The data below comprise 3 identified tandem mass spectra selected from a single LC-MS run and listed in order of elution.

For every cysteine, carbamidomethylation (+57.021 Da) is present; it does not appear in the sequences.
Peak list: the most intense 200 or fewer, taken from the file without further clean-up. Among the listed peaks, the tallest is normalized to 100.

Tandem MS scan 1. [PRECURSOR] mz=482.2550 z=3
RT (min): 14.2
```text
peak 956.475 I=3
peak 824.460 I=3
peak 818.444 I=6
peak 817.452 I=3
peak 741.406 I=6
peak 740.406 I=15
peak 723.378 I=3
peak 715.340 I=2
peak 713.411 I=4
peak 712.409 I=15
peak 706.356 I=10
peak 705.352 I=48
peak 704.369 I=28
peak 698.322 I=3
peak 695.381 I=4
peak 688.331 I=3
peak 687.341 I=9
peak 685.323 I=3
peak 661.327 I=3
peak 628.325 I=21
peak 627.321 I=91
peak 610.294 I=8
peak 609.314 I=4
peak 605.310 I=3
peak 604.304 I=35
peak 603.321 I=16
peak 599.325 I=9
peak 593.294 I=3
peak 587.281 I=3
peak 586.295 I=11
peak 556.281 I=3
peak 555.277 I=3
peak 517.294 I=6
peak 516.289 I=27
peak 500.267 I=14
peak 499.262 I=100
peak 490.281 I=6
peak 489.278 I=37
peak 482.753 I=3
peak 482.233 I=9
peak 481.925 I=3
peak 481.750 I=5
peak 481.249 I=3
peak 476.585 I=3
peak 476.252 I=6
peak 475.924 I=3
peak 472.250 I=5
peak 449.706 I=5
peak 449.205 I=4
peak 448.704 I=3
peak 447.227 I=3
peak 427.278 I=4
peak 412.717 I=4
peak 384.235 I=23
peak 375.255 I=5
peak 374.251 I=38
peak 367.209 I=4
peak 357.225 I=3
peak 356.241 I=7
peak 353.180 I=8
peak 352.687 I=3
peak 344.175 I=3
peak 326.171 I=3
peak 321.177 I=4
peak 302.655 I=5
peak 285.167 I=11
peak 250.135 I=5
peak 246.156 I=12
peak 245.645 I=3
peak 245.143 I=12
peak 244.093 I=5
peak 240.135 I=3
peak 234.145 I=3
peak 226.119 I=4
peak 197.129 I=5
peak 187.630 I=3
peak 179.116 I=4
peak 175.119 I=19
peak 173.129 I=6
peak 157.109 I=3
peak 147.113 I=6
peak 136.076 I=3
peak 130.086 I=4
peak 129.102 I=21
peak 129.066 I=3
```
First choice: RQVDQLTN[+0.9840]DKAR
Certainty: high
Could also be: none
Molecular formula: C58H101N21O22
Explained intensity: 75%
Order taken from the database: R1-Q2
Assigned peaks: 157.109 [y1-H2O]; 175.119 [y1]; 179.116 [y3-NH3++]; 187.630 [y3++]; 244.093 [internal DQ]; 245.143 [y4++]; 245.645 [y4++ isotope]; 246.156 [y2]; 250.135 [b4++]; 285.167 [b2]; 302.655 [y5++]; 344.175 [y6-H2O++]; 353.180 [y6++]; 356.241 [a3]; 357.225 [y3-NH3]; 367.209 [b3-NH3]; 374.251 [y3]; 375.255 [y3 isotope]; 384.235 [b3]; 412.717 [b7-NH3++]; 472.250 [y4-NH3]; 476.252 [parent-H2O+++]; 476.585 [parent-H2O+++ isotope]; 489.278 [y4]; 490.281 [y4 isotope]; 499.262 [b4]; 500.267 [b4 isotope]; 586.295 [y5-H2O]; 587.281 [y5-NH3]; 599.325 [a5]; 604.304 [y5]; 605.310 [y5 isotope]; 609.314 [b5-H2O]; 610.294 [b5-NH3]; 627.321 [b5]; 628.325 [b5 isotope]; 687.341 [y6-H2O]; 688.331 [y6-NH3]; 705.352 [y6]; 706.356 [y6 isotope]; 712.409 [a6]; 713.411 [a6 isotope]; 723.378 [b6-NH3]; 740.406 [b6]; 741.406 [b6 isotope]; 818.444 [y7]; 956.475 [b8]

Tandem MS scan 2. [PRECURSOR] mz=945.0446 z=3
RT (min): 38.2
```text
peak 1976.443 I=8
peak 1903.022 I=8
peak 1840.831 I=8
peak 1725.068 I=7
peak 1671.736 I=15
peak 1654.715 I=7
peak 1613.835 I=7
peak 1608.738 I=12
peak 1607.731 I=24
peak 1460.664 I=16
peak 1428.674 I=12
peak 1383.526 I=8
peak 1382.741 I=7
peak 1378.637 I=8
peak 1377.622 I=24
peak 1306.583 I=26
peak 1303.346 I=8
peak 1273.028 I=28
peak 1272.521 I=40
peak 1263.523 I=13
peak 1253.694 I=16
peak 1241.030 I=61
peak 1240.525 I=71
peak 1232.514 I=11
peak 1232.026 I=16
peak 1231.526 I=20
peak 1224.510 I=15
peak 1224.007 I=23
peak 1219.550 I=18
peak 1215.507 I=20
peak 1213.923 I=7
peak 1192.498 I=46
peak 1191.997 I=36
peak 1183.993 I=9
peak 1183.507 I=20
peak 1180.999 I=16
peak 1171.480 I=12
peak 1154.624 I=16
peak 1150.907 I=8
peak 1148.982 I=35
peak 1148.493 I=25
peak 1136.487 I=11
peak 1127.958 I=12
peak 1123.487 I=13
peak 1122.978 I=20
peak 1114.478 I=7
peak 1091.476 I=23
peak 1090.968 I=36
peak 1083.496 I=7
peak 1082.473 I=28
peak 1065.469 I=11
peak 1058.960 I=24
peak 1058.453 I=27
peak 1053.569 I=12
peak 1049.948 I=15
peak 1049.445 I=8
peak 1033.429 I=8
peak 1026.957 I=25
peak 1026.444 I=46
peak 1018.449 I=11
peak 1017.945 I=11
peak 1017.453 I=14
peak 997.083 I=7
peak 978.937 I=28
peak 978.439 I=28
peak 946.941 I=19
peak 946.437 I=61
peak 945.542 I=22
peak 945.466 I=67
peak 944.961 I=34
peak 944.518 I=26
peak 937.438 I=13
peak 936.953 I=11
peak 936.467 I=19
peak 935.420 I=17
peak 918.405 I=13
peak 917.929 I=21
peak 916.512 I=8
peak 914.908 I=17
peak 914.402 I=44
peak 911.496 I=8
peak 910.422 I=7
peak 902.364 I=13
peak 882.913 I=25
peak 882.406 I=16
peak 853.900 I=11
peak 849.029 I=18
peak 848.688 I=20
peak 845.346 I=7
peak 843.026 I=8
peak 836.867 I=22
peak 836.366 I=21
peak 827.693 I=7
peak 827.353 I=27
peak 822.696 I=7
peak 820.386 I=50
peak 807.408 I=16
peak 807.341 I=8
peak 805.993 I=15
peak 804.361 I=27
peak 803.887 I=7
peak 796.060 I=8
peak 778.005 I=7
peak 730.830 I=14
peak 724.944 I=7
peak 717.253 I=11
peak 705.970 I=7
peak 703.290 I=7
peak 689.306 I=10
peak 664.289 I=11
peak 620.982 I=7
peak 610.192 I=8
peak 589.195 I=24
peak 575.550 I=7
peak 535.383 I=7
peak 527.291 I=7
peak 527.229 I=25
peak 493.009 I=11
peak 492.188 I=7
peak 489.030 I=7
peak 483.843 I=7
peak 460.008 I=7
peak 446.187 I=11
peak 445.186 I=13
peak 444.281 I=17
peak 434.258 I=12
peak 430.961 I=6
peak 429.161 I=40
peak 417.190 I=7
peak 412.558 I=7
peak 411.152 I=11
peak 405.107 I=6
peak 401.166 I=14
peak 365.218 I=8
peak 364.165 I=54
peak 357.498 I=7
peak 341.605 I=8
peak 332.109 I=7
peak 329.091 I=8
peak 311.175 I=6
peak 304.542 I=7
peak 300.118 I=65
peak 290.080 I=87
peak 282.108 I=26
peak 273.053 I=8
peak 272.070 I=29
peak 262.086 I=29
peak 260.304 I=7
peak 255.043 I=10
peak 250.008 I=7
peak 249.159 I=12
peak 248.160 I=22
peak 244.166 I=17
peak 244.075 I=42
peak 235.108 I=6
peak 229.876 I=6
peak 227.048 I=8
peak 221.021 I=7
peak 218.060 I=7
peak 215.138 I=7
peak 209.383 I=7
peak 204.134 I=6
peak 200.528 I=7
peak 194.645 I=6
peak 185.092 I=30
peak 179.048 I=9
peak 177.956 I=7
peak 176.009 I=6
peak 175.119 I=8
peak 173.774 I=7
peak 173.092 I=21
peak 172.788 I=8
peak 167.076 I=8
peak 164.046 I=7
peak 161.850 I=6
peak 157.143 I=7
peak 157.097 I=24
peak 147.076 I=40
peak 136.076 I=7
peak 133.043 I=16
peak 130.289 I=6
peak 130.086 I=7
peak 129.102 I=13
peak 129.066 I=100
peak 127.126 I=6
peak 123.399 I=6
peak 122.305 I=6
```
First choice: ECPSDECGAGVFM[+15.9949]ASHFDRHYCGK
Certainty: high
Could also be: none
Molecular formula: C117H169N35O40S4
Explained intensity: 47%
Order taken from the database: E1-C2, S4-D5, G8-A9, G10-V11, F12-M13, G23-K24
Assigned peaks: 129.102 [y1-H2O]; 130.086 [y1-NH3]; 133.043 [imm(C(cam))]; 136.076 [imm(Y)]; 204.134 [y2]; 262.086 [a2]; 272.070 [b2-H2O]; 282.108 [internal PSD-H2O]; 290.080 [b2]; 300.118 [internal PSD]; 332.109 [internal SDE]; 364.165 [y3]; 405.107 [internal DEC]; 429.161 [internal PSDE]; 527.229 [y4]; 589.195 [b5]; 664.289 [y5]; 689.306 [y11++]; 804.361 [y13-CH4SO++]; 820.386 [y6]; 827.353 [y13-H2O++]; 836.366 [y13++]; 836.867 [y13++ isotope]; 848.688 [y22+++]; 849.029 [y22+++ isotope]; 882.406 [y15-CH4SO++]; 882.913 [y15-CH4SO++ isotope]; 914.402 [y15++]; 914.908 [y15++ isotope]; 918.405 [y7-NH3]; 935.420 [y7]; 946.437 [y17-CH4SO++]; 946.941 [y17-CH4SO++ isotope]; 978.439 [y17++]; 978.937 [y17++ isotope]; 1049.445 [y18-H2O++]; 1049.948 [y18-NH3++]; 1058.453 [y18++]; 1058.960 [y18++ isotope]; 1065.469 [y8-NH3]; 1082.473 [y8]; 1114.478 [y19-NH3++]; 1122.978 [y19++]; 1123.487 [y19++ isotope]; 1171.480 [y20-H2O++]; 1215.507 [y21-NH3++]; 1219.550 [y9]; 1224.007 [y21++]; 1224.510 [y21++ isotope]; 1240.525 [y22-CH4SO++]; 1241.030 [y22-CH4SO++ isotope]; 1263.523 [y22-H2O++]; 1272.521 [y22++]; 1273.028 [y22++ isotope]; 1306.583 [y10]; 1377.622 [y11]; 1378.637 [y11 isotope]; 1607.731 [y13-CH4SO]; 1608.738 [y13-CH4SO isotope]; 1654.715 [y13-NH3]; 1671.736 [y13]

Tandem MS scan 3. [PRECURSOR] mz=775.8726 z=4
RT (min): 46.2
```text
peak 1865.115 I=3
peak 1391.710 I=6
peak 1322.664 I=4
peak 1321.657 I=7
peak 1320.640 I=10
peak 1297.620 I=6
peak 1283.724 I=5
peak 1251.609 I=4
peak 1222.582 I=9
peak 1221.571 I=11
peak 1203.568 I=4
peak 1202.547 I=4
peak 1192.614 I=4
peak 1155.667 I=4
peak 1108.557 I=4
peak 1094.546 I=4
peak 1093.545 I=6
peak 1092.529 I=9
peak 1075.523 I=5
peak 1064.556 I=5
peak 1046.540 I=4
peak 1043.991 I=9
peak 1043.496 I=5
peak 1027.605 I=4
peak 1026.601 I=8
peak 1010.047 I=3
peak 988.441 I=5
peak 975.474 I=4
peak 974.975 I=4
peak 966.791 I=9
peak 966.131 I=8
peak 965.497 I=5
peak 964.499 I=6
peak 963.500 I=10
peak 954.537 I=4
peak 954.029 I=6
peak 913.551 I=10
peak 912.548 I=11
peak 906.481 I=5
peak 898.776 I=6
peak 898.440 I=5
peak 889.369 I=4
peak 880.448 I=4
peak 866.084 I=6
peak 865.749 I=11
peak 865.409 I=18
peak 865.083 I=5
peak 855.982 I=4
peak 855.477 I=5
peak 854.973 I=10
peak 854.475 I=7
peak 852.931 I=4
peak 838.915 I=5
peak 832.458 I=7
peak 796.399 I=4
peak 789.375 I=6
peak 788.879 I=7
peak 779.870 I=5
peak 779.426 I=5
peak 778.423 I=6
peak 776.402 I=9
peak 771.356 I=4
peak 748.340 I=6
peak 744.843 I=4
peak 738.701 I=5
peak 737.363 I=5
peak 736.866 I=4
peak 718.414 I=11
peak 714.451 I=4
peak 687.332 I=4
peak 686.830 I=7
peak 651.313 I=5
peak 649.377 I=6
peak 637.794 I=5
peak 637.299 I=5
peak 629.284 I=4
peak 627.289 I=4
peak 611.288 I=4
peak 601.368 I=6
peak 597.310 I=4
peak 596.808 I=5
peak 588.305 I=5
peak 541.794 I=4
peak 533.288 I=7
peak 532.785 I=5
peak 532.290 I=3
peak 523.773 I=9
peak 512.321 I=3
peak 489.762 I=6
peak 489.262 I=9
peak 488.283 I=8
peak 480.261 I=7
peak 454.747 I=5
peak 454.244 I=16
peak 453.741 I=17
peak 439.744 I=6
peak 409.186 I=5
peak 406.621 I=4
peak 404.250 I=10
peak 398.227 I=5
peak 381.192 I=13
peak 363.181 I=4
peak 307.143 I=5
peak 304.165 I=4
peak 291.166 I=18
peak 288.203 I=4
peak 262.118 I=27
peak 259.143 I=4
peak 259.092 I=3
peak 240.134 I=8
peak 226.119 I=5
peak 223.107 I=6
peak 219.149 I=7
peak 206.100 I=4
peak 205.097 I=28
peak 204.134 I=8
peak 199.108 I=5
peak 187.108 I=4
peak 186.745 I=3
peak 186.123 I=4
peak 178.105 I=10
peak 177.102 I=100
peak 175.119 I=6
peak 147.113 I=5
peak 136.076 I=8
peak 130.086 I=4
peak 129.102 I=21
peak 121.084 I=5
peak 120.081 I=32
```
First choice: GFGFVSYEKHEDANKAVEEMNGKEISGK
Certainty: high
Could also be: none
Molecular formula: C135H206N36O46S
Explained intensity: 48%
Order taken from the database: G1-F2, S6-E8, E11-D12, A13-K15, G22-K23
Assigned peaks: 120.081 [imm(F)]; 121.084 [imm(F) isotope]; 129.102 [y1-H2O]; 130.086 [y1-NH3]; 136.076 [imm(Y)]; 147.113 [y1]; 177.102 [a2]; 178.105 [a2 isotope]; 186.123 [y2-H2O]; 187.108 [y2-NH3]; 204.134 [y2]; 205.097 [b2]; 206.100 [b2 isotope]; 259.092 [internal EE]; 262.118 [b3]; 291.166 [y3]; 304.165 [internal GFV]; 381.192 [a4]; 404.250 [y4]; 409.186 [b4]; 533.288 [y5]; 611.288 [y11++]; 718.414 [y7]; 738.701 [y20+++]; 771.356 [parent-H2O++++]; 832.458 [y8]; 852.931 [y16++]; 865.083 [y23+++]; 963.500 [y9]; 964.499 [y9 isotope]; 965.497 [y9 2nd isotope]; 966.131 [y26+++]; 974.975 [y18++]; 975.474 [y18++ isotope]; 1043.496 [y19++]; 1043.991 [y19++ isotope]; 1075.523 [y10-NH3]; 1092.529 [y10]; 1203.568 [y11-H2O]; 1221.571 [y11]; 1222.582 [y11 isotope]; 1320.640 [y12]; 1391.710 [y13]

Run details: The sample is from Homo sapiens. The sample: clinical group: histologically normal; time: fetal; material: ovary; extract: basic reversed-phase peptide fractionation; method: basic reversed-phase fractionation, LTQ Orbitrap Elite; fraction: 11. The protein sample was treated with trypsin for digestion. These are HCD spectra.